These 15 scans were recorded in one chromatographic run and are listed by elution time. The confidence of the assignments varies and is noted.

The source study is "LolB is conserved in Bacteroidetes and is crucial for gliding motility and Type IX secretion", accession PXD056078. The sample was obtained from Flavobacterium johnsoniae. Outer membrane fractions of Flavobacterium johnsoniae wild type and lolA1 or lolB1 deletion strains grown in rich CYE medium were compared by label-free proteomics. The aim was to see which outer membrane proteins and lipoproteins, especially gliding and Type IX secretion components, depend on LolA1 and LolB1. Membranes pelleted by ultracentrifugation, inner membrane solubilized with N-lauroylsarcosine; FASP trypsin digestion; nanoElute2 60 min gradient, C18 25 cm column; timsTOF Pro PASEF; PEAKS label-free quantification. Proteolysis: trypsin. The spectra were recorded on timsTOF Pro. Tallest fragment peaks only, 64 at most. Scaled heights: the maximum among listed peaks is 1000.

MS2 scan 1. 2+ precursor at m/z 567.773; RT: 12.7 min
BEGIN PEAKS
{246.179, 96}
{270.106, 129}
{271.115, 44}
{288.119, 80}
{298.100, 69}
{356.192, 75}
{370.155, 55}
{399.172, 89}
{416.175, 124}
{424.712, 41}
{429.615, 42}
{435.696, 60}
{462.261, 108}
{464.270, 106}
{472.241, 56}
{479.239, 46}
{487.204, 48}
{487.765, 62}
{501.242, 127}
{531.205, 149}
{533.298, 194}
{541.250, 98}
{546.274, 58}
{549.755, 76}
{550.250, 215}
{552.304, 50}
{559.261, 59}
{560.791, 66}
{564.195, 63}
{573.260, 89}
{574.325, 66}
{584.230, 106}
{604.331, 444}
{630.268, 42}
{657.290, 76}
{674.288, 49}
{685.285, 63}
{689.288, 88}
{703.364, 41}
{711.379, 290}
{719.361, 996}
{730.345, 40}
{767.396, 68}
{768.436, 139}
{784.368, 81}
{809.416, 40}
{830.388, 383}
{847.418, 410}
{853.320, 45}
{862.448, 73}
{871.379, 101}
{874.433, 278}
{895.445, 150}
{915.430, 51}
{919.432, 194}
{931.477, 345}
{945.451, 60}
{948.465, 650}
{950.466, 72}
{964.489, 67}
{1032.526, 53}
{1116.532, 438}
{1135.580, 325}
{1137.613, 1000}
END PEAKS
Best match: DATQN[Deamidated]AATDVK, 99%
Assignments: 719.36 = y7, 948.47 = y9, 604.33 = y6, 847.42 = y8, 830.39 = y8-NH3, 533.30 = y5, 531.21 = b5, 270.11 = b3-H2O, 501.24 = y10-H2O++, 416.18 = b4, 462.26 = y4, 584.23 = b6-H2O, 246.18 = y2, 288.12 = b3, 559.26 = parent-NH3++

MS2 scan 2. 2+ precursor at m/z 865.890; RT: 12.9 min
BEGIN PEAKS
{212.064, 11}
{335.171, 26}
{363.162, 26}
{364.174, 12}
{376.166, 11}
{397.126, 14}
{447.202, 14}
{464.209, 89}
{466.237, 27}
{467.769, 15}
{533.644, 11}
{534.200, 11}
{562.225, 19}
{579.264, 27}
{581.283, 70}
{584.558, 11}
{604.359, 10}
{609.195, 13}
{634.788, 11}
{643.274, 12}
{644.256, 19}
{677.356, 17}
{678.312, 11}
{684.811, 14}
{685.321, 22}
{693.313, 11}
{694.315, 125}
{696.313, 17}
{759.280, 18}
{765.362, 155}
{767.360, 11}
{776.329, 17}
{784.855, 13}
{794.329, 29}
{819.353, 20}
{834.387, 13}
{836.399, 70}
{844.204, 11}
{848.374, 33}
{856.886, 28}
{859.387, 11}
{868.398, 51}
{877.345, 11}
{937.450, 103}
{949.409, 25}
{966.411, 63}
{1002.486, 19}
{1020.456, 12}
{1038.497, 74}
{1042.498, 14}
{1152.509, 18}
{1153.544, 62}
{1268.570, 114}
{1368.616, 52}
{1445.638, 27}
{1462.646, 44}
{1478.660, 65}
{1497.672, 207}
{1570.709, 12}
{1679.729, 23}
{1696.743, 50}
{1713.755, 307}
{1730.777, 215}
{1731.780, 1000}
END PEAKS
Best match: YAQTN[Deamidated]NTTAANNQYR, 60% or YAQTNN[Deamidated]TTAANNQYR, 40%
The doubt is over which residue is modified.
Assignments, assuming the first: 1730.78 = parent, 765.36 = y6, 694.32 = y5, 937.45 = y8, 464.21 = b4, 1038.50 = y9, 836.40 = y7, 1478.66 = y13-H2O, 966.41 = b9, 1368.62 = y12, 794.33 = b7, 856.89 = parent-H2O++, 466.24 = y3, 363.16 = b3, 335.17 = a3, 562.23 = b5-NH3, 776.33 = b7-H2O, 684.81 = y12++

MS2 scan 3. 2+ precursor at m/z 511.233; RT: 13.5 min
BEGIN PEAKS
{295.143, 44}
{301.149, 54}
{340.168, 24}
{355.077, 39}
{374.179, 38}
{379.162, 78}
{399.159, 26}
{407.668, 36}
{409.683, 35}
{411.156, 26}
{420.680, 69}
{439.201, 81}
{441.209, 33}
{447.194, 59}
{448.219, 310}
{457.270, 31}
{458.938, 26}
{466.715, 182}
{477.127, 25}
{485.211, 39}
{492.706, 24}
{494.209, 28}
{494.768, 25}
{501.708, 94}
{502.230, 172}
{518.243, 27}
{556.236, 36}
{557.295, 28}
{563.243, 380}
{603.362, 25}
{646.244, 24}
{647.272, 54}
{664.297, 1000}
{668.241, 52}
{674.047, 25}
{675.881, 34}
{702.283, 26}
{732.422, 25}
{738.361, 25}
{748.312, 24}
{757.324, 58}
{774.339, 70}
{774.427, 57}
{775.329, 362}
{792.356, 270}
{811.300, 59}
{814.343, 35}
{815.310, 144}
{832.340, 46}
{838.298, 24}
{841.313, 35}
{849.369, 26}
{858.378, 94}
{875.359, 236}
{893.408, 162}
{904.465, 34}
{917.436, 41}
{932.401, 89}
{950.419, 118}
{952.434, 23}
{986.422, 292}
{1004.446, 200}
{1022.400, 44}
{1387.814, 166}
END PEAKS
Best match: AGTQTDFD[Dehydrated]GK, 85%
Assignments: 664.30 = y6, 563.24 = y5, 775.33 = y7-NH3, 448.22 = y4, 792.36 = y7, 875.36 = b9, 466.72 = y9-H2O++, 502.23 = parent-H2O++, 893.41 = y8, 950.42 = y9, 932.40 = y9-H2O, 774.34 = y7-H2O, 647.27 = y6-NH3, 301.15 = y3, 556.24 = b6-H2O, 441.21 = b5-H2O, 340.17 = b4-H2O

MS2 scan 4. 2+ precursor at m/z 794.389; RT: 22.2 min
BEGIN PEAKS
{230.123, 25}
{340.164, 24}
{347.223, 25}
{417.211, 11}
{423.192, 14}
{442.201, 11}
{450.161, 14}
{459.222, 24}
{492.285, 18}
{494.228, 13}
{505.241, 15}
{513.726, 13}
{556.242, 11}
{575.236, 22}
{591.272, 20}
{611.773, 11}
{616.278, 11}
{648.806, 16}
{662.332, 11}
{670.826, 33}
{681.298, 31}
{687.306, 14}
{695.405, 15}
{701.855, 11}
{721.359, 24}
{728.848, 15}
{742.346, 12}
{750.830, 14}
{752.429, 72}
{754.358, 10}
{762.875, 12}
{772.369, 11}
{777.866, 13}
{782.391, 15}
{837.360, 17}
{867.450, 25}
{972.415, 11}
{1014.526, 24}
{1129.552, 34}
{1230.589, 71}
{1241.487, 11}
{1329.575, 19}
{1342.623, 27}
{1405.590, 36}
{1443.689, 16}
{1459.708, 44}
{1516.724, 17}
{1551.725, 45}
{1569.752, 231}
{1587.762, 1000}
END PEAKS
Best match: AGTQTDFDGK[Carbamidomethyl]YSIK, 70%
Assignments: 1587.76 = parent, 752.43 = y6, 1230.59 = y10, 1459.71 = y12, 1129.55 = y9, 670.83 = y11-H2O++, 867.45 = y7, 347.22 = y3, 459.22 = b5, 721.36 = y12-H2O++, 1014.53 = y8, 340.16 = b4-H2O, 492.29 = y4-H2O, 1516.72 = y13, 505.24 = internal-FDGK[Carbamidomethyl], 695.41 = y5, 556.24 = b6-H2O, 442.20 = b5-NH3

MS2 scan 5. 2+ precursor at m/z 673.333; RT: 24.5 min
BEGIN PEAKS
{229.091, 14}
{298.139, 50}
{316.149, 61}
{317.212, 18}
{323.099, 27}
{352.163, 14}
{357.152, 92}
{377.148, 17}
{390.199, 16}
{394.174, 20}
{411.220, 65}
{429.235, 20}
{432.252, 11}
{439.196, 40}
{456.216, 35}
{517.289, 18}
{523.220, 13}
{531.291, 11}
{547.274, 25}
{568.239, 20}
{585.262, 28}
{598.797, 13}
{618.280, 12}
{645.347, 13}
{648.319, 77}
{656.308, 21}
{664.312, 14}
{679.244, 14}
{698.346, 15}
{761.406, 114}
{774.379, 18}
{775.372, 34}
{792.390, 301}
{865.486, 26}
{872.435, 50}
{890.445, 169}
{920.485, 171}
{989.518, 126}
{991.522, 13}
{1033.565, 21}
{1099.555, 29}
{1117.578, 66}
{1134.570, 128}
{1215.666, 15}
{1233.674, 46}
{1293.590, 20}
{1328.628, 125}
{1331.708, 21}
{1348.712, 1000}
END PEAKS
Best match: NNQVELTDN[Deamidated]GIK, 98%
Assignments: 890.45 = y8, 989.52 = y9, 761.41 = y7, 357.15 = b3, 648.32 = y6, 1117.58 = y10, 316.15 = y6-NH3++, 872.44 = y8-H2O, 439.20 = b4-NH3, 456.22 = b4, 1099.56 = y10-H2O, 585.26 = b5, 547.27 = y5, 568.24 = b5-NH3, 317.21 = y3, 698.35 = b6, 229.09 = b2, 432.25 = y4

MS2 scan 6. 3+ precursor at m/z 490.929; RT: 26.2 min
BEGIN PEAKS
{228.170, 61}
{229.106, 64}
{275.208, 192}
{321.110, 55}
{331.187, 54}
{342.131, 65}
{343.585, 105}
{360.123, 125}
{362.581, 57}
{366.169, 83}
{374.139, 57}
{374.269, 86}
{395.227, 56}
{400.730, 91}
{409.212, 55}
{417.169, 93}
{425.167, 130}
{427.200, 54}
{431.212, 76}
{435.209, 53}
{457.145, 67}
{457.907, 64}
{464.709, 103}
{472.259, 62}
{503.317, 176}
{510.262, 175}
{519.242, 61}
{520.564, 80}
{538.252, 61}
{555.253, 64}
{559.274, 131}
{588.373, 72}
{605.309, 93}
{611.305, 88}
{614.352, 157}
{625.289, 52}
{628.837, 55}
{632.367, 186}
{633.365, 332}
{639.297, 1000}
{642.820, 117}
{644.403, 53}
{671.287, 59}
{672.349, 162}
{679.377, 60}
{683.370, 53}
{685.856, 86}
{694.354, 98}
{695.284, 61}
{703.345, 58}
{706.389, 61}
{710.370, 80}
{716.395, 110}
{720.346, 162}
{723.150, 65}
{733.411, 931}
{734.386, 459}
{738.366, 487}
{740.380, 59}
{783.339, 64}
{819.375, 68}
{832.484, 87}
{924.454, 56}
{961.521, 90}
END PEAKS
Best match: T[Dehydrated]LTPDEVTEEVKK, 30% or TLT[Dehydrated]PDEVTEEVKK, 30% or TLTPD[Dehydrated]EVTEEVKK, 15% or TLTPDE[Dehydrated]VTEEVKK, 10%
The doubt is over which residue is modified.
Assignments, assuming the first: 639.30 = b6, 733.41 = y6, 738.37 = b7, 275.21 = y2, 632.37 = y5, 503.32 = y4, 510.26 = b5, 720.35 = b7-H2O, 614.35 = y5-H2O, 716.40 = y6-NH3, 961.52 = y8, 611.31 = a6, 832.48 = y7, 685.86 = y12-NH3++, 374.27 = y3, 710.37 = a7, 342.13 = internal-PDE, 472.26 = y8-H2O++, 228.17 = internal-VK, 671.29 = internal-PDEVTE, 395.23 = b4

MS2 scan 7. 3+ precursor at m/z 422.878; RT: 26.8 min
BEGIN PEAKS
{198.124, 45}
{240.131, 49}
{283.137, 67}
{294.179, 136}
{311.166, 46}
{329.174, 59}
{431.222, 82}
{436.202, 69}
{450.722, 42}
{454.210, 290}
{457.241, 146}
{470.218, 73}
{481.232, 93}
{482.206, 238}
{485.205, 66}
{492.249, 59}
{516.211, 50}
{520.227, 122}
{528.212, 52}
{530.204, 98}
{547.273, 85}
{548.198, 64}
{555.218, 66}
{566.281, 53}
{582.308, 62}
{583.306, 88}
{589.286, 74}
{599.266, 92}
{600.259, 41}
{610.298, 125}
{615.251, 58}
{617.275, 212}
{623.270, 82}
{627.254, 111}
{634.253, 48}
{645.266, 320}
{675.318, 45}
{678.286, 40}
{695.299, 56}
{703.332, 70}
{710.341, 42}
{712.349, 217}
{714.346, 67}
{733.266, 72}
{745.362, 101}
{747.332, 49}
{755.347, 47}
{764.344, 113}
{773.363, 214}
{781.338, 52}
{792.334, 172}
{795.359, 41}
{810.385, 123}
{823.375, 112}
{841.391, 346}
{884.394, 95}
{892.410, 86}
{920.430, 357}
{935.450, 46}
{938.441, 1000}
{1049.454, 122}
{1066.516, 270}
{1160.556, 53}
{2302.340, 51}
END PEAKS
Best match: AEKPES[Dehydrated]WYFK, 80% or AEKPE[Dehydrated]SWYFK, 5%
The doubt is over which residue is modified.
Assignments, assuming the first: 938.44 = y7, 920.43 = y7-H2O, 841.39 = y6, 645.27 = internal-PES[Dehydrated]WY, 1066.52 = y8, 482.21 = internal-PES[Dehydrated]W, 712.35 = y5, 792.33 = internal-PES[Dehydrated]WYF, 457.24 = y3, 294.18 = y2, 810.39 = b7, 823.38 = y6-H2O, 589.29 = y9-H2O++, 311.17 = b3-H2O

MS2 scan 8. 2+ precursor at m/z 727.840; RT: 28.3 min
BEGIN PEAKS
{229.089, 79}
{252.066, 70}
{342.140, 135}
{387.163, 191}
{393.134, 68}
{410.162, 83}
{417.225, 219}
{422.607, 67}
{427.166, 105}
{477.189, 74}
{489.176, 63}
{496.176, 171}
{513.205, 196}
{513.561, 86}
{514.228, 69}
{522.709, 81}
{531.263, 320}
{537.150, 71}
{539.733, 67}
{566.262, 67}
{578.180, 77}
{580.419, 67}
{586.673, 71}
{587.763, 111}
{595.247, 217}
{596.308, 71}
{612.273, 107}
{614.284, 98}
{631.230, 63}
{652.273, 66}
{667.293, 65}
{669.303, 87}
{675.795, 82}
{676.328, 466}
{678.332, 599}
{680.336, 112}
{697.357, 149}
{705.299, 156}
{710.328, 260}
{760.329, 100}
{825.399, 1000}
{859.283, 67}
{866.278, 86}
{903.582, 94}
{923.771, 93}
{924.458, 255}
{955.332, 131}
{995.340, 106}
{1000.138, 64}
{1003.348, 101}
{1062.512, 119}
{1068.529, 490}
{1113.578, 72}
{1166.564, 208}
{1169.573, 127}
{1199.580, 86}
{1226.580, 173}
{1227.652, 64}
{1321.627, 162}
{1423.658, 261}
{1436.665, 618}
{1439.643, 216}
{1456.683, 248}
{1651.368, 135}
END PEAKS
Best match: NNGTGSVFFNGANR, 99%
Specificity: one end was not made by the enzyme
Assignments: 825.40 = y7, 678.33 = y6, 1068.53 = y10, 531.26 = y5, 924.46 = y8, 417.23 = y4, 513.21 = b6-H2O, 387.16 = b4, 1226.58 = y12, 1169.57 = y11, 612.27 = b7-H2O, 760.33 = b8-NH3, 229.09 = b2, 514.23 = y5-NH3

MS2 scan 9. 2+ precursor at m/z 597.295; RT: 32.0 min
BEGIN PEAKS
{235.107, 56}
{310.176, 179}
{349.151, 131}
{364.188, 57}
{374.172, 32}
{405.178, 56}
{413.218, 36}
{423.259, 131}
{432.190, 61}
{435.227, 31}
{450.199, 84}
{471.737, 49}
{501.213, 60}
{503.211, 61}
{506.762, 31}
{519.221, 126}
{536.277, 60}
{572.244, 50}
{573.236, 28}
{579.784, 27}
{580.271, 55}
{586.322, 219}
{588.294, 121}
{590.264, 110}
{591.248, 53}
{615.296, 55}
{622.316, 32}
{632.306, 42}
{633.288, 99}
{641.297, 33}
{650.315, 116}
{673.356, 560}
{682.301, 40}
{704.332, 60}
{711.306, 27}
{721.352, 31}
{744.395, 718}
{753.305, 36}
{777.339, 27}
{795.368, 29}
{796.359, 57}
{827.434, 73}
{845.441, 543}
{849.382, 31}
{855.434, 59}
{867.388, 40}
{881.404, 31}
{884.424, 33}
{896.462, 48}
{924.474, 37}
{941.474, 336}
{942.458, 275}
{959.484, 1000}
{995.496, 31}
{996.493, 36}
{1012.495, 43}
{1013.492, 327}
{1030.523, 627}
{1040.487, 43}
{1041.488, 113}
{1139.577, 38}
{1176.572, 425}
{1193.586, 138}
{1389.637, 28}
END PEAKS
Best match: YANTASYLYK, 99%
Specificity: one end was not made by the enzyme
Assignments: 959.48 = y8, 744.40 = y6, 1030.52 = y9, 673.36 = y5, 845.44 = y7, 941.47 = y8-H2O, 1013.49 = y9-NH3, 942.46 = y8-NH3, 586.32 = y4, 310.18 = y2, 1193.59 = parent, 423.26 = y3, 349.15 = b3, 588.29 = parent-H2O++, 590.26 = b6-H2O, 450.20 = b4, 827.43 = y7-H2O, 432.19 = b4-H2O, 364.19 = y6-NH3++, 235.11 = b2, 591.25 = b6-NH3, 471.74 = y8-NH3++, 867.39 = b8-NH3, 884.42 = b8, 506.76 = y9-H2O++, 435.23 = internal-ASYL

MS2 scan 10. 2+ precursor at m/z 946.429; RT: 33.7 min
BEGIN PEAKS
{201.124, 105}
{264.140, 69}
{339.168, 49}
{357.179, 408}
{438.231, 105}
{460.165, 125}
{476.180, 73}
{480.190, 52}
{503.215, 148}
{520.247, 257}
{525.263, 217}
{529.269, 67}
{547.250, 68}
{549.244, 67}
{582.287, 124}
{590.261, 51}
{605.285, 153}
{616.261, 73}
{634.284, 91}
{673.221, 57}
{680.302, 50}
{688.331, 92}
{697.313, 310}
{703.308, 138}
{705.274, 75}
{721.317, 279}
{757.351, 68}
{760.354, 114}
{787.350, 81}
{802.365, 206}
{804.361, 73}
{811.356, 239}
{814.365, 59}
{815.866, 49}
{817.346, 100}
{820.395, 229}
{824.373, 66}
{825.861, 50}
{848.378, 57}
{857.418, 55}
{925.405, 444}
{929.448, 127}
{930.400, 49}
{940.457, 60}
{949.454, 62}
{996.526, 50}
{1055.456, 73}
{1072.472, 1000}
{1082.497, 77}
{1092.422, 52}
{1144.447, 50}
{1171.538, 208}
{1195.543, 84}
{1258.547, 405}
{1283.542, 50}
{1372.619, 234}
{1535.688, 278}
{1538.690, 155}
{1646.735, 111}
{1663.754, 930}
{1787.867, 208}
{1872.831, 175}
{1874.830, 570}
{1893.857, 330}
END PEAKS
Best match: DIQYNSVFNNN[Deamidated]GSGYAK, 99%
Assignments: 1072.47 = y10, 1663.75 = y15, 925.41 = y9, 357.18 = b3, 1258.55 = y12, 697.31 = y7, 721.32 = b6, 1535.69 = y14, 520.25 = b4, 811.36 = y8, 1372.62 = y13, 820.40 = b7, 525.26 = y5, 1171.54 = y11, 802.37 = b7-H2O, 503.22 = b4-NH3, 703.31 = b6-H2O, 582.29 = y6, 1646.74 = y15-NH3, 438.23 = y4, 201.12 = a2, 634.28 = b5, 1195.54 = b10, 616.26 = b5-H2O, 1055.46 = y10-NH3, 949.45 = b8-H2O, 680.30 = y7-NH3, 339.17 = b3-H2O

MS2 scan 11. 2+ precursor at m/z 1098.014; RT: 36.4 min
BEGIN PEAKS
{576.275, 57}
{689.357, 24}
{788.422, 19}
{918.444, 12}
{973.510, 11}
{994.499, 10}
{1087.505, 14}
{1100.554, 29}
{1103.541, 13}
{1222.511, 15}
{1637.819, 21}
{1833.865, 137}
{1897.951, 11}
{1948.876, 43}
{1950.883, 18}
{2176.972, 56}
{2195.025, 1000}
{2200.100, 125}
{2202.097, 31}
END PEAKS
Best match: FVDPNEDIYEGQVIGENTR, 90%
Specificity: one end was not made by the enzyme
Assignments: 2195.03 = parent, 1833.87 = y16, 576.28 = y5, 1948.88 = y17, 689.36 = y6, 788.42 = y7, 1222.51 = b10, 973.51 = y9

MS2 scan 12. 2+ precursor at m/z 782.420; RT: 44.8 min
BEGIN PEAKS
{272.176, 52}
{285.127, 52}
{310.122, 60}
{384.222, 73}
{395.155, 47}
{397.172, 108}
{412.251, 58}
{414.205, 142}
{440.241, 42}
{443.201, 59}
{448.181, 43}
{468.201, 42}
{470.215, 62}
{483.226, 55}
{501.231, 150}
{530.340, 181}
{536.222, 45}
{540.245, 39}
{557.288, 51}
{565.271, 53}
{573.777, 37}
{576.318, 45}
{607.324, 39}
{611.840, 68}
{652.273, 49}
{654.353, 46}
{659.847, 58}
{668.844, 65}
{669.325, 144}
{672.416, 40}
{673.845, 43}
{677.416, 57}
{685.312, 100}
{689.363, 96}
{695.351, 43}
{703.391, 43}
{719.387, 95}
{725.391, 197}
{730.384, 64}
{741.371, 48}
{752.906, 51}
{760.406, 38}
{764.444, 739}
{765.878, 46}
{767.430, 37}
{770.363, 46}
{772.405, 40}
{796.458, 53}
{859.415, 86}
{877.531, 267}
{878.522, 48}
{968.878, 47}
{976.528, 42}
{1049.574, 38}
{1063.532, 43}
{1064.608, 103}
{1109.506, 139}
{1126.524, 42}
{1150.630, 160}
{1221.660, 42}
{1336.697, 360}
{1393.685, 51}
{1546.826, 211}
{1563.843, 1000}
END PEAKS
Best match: NIDASWLSFGK[Carbamidomethyl]LR, 70%
Assignments: 764.44 = y6, 1336.70 = y11, 877.53 = y7, 725.39 = y12++, 530.34 = y4, 1150.63 = y9, 501.23 = b5, 414.21 = b4, 397.17 = b4-NH3, 668.84 = y11++, 659.85 = y11-H2O++, 677.42 = y5, 483.23 = b5-H2O, 695.35 = b12++, 1221.66 = y10

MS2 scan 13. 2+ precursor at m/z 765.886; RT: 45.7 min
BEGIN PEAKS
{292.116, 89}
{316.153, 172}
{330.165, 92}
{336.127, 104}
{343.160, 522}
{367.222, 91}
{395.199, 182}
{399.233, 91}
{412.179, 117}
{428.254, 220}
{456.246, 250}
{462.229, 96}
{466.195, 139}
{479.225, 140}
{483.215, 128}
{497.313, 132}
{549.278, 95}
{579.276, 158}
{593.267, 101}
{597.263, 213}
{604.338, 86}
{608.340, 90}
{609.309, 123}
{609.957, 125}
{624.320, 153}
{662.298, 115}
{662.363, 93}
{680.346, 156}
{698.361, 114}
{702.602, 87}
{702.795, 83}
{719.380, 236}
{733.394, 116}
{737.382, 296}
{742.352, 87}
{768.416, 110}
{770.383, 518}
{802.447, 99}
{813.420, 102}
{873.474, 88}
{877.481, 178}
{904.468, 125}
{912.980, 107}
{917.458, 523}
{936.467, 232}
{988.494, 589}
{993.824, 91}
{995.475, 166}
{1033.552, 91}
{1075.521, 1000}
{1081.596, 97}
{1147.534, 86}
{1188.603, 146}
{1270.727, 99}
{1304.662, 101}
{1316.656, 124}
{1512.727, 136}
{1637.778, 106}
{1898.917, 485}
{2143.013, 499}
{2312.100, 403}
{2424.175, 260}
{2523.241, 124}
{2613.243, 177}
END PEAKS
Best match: IDNLSAFFNYQAK, 90%
Specificity: one end was not made by the enzyme
Assignments: 1075.52 = y9, 988.49 = y8, 917.46 = y7, 343.16 = b3, 770.38 = y6, 456.25 = b4, 428.25 = a4, 1188.60 = y10

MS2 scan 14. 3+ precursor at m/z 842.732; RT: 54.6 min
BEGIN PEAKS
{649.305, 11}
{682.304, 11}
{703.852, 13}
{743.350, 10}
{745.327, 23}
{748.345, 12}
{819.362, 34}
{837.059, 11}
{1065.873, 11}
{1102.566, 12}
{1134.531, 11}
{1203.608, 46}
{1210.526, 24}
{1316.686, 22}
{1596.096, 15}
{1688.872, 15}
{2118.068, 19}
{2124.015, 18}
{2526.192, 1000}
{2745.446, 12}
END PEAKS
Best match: KMGSPEDFGNFITAVIHEGSFDK, 90%
Specificity: one end was not made by the enzyme
Assignments: 2526.19 = parent, 1203.61 = y11, 819.36 = y7, 1210.53 = b11, 745.33 = b7, 1316.69 = y12, 748.35 = b14++, 1102.57 = y10, 837.06 = parent-NH3+++, 682.30 = y6

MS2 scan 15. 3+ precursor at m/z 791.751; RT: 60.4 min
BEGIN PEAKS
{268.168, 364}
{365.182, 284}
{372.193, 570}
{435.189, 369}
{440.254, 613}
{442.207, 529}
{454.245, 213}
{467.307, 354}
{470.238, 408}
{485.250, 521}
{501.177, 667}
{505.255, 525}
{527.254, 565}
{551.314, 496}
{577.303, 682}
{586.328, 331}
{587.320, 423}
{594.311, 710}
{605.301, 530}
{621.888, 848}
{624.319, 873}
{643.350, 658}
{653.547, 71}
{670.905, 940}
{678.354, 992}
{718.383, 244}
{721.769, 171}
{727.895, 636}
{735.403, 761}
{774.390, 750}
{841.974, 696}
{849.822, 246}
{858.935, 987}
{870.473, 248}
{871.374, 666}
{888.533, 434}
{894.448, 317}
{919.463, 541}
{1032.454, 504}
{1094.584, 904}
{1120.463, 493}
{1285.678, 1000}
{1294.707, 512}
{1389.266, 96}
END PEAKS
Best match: SVGQITAFDVAPAVVMFLGEH[Carbamidomethyl]K, 25% or SVGQITAFDVAPAVVM[Carbamidomethyl]FLGEHK, 10%
The doubt is over which residue is modified.
Assignments, assuming the first: 678.35 = y12++, 858.94 = y15++, 594.31 = y10++, 727.90 = y13++, 372.19 = b4, 527.25 = y4, 919.46 = b9, 470.24 = y3, 435.19 = internal-TAFD, 586.33 = b6, 894.45 = y16++